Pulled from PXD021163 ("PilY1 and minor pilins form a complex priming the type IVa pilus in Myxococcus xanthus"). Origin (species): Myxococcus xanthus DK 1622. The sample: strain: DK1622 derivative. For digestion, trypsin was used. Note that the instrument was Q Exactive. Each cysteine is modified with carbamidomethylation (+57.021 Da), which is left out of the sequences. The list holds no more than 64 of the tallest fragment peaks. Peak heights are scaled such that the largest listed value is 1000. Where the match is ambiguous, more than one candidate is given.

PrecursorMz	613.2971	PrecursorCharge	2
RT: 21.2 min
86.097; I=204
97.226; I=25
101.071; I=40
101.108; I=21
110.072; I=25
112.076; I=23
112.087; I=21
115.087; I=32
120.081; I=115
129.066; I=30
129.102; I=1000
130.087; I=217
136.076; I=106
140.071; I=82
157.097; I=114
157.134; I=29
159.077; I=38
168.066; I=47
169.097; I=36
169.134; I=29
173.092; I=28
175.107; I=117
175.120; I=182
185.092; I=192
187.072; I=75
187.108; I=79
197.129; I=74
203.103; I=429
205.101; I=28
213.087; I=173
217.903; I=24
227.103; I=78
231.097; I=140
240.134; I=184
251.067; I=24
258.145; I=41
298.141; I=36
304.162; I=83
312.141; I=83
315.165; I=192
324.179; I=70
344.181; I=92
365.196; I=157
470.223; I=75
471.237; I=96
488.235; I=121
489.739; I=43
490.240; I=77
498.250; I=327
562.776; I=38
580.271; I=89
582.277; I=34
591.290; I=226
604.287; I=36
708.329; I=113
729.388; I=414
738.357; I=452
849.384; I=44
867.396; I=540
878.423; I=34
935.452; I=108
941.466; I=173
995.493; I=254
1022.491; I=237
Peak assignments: y1 +R at 175.120, y2 +E at 304.162, y3 +W at 490.240, y4 +T at 591.290, y5 +F at 738.357, y6 +E at 867.396, y7 +K at 995.493, y7 2+ at 498.250, y8 2+ +E at 562.776, b2 +TE at 231.097, b4 +KE at 488.235, y6-H2O at 849.384, y7-NH3 2+ at 489.739, b2-H2O at 213.087, b4-H2O at 470.223, a2 at 203.103, prec-H2O 2+ at 604.287, int(EK-H2O) at 240.134, int(EK) at 258.145, Imm-K at 101.108, Imm-R-NH3 at 112.087, Imm-F at 120.081
Best candidate: TEKEFTWER
Probability: 99%
Could also be: nothing close
Calculated monoisotopic mass: 1224.5775 Da
Matched intensity: 43%
Bond coverage: 8 of 8
Source protein: S-adenosylmethionine synthase (metK, Q1CY83)
Stretches of unproven order: none